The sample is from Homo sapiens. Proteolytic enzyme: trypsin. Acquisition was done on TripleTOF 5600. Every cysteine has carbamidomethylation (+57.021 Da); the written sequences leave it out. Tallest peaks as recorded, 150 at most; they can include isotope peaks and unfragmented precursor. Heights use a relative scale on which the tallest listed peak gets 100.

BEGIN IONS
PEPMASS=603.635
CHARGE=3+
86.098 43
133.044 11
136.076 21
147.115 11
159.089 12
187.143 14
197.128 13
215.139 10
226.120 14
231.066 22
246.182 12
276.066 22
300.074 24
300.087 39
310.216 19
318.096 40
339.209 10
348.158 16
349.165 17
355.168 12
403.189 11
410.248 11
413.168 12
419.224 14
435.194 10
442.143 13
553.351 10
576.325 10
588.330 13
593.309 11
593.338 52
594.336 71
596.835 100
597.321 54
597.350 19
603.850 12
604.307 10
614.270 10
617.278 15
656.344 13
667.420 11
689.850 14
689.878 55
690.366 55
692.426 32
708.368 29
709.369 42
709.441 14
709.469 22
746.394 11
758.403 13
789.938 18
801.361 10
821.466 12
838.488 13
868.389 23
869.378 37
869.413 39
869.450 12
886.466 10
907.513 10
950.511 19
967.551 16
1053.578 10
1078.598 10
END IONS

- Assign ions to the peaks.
  709.469 (y6); 967.551 (y8); 596.835 (y10++); 689.878 (y11++); 789.938 (y13++); 231.066 (b2); 318.096 (b3); 617.278 (b5); 692.426 (y6-NH3); 821.466 (y7-NH3); 950.511 (y8-NH3); 1078.598 (y9-NH3); 588.330 (y10-NH3++); 300.087 (b3-H2O); 413.168 (b4-H2O); 355.168 (int. PQE); 86.098 (Imm-L/I)

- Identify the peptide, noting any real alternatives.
  DDSIWPQEEPAIRPR, 0.99